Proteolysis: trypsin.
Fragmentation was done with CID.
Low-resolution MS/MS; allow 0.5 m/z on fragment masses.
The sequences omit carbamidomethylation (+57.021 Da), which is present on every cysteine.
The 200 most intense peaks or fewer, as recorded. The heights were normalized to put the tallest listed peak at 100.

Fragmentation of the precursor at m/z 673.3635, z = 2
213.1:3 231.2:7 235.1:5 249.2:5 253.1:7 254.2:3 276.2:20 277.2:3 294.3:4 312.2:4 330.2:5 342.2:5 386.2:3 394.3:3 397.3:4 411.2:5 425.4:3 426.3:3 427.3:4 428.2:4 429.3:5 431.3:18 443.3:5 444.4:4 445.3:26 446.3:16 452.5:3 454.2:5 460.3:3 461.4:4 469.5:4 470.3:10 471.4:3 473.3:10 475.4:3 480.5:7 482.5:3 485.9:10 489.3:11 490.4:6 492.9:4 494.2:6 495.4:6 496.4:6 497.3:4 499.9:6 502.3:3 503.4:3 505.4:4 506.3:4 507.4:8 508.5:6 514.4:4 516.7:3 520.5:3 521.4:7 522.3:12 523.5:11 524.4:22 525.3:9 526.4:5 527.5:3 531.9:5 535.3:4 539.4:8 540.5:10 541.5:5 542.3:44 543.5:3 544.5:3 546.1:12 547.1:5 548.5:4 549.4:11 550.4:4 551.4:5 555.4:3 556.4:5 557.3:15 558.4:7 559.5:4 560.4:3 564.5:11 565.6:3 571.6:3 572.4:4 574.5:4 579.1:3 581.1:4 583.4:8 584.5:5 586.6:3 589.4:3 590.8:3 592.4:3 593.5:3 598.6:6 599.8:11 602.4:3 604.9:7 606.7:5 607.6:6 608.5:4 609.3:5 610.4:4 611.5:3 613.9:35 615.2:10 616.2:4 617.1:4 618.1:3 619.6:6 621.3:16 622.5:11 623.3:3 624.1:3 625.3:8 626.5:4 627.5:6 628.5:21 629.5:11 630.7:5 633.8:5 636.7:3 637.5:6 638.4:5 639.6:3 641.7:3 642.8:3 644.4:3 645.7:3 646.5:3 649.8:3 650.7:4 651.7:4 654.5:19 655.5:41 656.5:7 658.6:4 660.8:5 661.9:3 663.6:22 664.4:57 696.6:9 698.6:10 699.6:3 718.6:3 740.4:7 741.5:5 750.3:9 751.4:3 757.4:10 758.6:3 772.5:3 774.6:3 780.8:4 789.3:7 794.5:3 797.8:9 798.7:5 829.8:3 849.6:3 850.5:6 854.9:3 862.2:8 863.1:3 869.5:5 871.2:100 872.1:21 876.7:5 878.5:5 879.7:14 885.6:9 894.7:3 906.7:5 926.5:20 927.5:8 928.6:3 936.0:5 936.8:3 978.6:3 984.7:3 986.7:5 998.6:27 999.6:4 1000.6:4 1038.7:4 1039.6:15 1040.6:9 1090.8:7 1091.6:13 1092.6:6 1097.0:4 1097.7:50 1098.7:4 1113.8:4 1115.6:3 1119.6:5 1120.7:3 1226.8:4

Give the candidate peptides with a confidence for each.
1) ILDQSAEKIVET (prob. 0.99)

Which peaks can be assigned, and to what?
249.2 [y2], 342.2 [b3], 461.4 [y4], 470.3 [b4], 471.4 [b4 13C], 539.4 [b5-H2O], 557.3 [b5], 558.4 [b5 13C], 589.4 [y5], 613.9 [b11++], 628.5 [b6], 629.5 [b6 13C], 664.4 [precursor-H2O++], 757.4 [b7], 758.6 [b7 13C], 885.6 [b8], 998.6 [b9], 999.6 [b9 13C], 1097.7 [b10], 1098.7 [b10 13C], 1119.6 [y10], 1120.7 [y10 13C], 1226.8 [b11]